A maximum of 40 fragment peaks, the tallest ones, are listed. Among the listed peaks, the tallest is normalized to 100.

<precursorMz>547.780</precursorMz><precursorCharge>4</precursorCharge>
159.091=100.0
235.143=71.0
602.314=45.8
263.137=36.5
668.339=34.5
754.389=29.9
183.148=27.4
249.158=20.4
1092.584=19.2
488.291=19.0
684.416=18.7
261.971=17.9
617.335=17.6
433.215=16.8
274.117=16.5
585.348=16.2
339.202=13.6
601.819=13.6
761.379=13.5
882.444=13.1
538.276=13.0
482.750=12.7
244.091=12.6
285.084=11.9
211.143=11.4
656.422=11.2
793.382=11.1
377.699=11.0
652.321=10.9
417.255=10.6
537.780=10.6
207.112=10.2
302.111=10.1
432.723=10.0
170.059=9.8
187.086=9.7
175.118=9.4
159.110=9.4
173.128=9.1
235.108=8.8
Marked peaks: 417.255 [y3 +NRK]; 488.291 [y4 +A]; 617.335 [y5 +E]; 754.389 [y6 +H]; 377.699 [y6^2]; 882.444 [y7 +Q]; 1092.584 [y9 +PL]; 668.339 [y11^2 +DQ]; 761.379 [y12^2 +W]; 263.137 [b2 +VY]; 432.723 [y7-H2O^2]; 433.215 [y7-NH3^2]; 601.819 [y10-H2O^2]; 602.314 [y10-NH3^2]; 235.143 [a2]; 183.148 [internal PL-CO]; 207.112 [internal SF-CO]; 211.143 [internal PL]; 235.108 [internal SF]; 244.091 [internal DQ]; 274.117 [internal WD-CO]; 302.111 [internal WD]; 339.202 [internal QPL]; 159.091 [imm(W)]
Peptide: VYIGSFWDQPLQHEANRK
Est. probability: 0.99
Lower-ranked matches: none close
Elemental formula: C100H146N28O28
Calculated mass: 2187.0861 Da
Share of listed intensity explained: 74%
Bond coverage: 9 of 17
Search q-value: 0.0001

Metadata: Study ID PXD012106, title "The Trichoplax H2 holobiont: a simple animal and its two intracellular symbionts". Sample organism: Trichoplax sp. H2. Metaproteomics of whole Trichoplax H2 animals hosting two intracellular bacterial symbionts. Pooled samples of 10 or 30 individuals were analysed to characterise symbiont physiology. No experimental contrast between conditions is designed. Recorded for this sample: material: whole animals. Protein cleavage by trypsin. Fragmentation was carried out by HCD, with Q Exactive as the instrument.